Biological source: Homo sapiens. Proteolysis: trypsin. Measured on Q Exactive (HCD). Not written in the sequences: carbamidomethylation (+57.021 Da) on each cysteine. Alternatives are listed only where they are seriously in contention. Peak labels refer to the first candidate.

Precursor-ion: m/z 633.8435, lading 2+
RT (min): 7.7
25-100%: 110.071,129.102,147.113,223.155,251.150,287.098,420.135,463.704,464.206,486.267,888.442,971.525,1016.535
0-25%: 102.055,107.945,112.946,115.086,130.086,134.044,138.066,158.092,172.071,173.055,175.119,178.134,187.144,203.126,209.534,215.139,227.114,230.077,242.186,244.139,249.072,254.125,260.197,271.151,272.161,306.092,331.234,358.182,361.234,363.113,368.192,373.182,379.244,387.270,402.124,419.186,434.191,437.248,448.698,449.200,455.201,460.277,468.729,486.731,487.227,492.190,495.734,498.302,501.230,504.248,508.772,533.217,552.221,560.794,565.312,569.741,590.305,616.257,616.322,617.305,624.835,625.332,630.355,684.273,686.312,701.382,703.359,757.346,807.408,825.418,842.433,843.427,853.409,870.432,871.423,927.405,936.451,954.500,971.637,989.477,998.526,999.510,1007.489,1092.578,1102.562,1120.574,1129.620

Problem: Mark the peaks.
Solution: 102.055 E immonium, 110.071 H immonium, 129.102 y1-H2O, 130.086 y1-NH3, 147.113 y1, 223.155 a2, 242.186 y2-H2O, 251.150 b2, 260.197 y2, 331.234 y3, 361.234 b3-H2O, 379.244 b3, 460.277 y4, 468.729 b8 2+, 495.734 b9-NH3 2+, 504.248 b9 2+, 508.772 y9 2+, 560.794 b10 2+, 565.312 y10 2+, 624.835 prec-H2O 2+, 625.332 prec-NH3 2+, 703.359 y6, 807.408 b7, 870.432 y8-H2O, 888.442 y8, 936.451 b8, 989.477 b9-H2O, 998.526 y9-H2O, 999.510 y9-NH3, 1007.489 b9, 1016.535 y9, 1092.578 a10, 1102.562 b10-H2O, 1120.574 b10, 1129.620 y10

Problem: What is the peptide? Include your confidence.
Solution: HLKGQNEEALK, very strong